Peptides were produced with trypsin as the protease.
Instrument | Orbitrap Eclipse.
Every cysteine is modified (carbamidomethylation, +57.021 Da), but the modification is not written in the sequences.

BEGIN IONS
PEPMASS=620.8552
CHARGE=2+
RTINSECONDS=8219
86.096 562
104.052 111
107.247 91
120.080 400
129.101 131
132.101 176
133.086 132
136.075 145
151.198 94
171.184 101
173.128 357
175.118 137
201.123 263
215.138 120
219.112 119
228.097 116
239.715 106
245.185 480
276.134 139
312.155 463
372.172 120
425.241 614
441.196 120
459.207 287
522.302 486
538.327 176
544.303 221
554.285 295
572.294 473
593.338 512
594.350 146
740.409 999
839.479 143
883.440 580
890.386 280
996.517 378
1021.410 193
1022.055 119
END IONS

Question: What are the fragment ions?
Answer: 425.241: int. LPVD | 883.440: b8 | 86.096: immonium L/I | 245.185: y2 | 572.294: b5 | 312.155: b3-18 | 996.517: b9 | 173.128: a2 | 554.285: b5-18 | 459.207: b4 | 201.123: b2 | 132.101: y1 | 441.196: b4-18

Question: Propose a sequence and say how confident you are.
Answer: SLEELPVDIIL [secure, 99%]